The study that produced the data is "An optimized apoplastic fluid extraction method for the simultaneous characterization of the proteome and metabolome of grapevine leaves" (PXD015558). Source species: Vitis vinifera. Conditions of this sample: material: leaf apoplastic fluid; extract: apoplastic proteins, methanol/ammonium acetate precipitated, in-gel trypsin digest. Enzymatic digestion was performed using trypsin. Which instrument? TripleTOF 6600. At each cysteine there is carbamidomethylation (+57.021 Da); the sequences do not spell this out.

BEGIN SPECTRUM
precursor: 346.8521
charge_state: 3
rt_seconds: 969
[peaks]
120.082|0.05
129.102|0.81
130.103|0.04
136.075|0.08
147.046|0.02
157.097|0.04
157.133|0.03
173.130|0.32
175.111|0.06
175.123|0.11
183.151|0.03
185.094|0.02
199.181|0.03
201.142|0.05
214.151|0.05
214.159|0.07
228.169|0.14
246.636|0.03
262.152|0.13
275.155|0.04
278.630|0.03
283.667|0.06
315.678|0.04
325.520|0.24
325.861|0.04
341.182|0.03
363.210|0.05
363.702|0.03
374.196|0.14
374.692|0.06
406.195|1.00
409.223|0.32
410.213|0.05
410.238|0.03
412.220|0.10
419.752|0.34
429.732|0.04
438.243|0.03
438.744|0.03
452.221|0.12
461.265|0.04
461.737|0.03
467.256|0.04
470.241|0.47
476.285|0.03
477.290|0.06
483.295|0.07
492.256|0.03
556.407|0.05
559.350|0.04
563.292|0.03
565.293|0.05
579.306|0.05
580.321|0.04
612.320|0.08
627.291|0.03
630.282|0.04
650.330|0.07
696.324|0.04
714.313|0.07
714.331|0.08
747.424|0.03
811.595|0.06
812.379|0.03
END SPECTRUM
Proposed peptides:
  VKPSAM[Oxidation]FSR | 99%
Elemental formula: C45H75N13O13S | Monoisotopic mass: 1037.5328 Da | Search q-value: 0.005 | Neutral mass: 1037.534 Da
Explained peaks:
120.082	immonium F
157.097	int(PS-CO)
175.123	y1
185.094	int(PS)
228.169	b2
246.636	y4-CH4SO^2+
262.152	y2
278.630	y4^2+
315.678	b6^2+
325.520	prec-CH4SO^3+
325.861	prec-CH4SO^3+ M+1
341.182	prec-NH3^3+
374.196	y7-CH4SO^2+
374.692	y7-CH4SO^2+ M+1
406.195	y7^2+
409.223	y3
438.243	y8-CH4SO^2+
438.744	y8-CH4SO^2+ M+1
461.737	y8-NH3^2+
470.241	y8^2+
483.295	b5
492.256	y4-CH4SO
563.292	y5-CH4SO
612.320	b6-H2O
627.291	y5
650.330	y6-CH4SO
696.324	y6-H2O
714.331	y6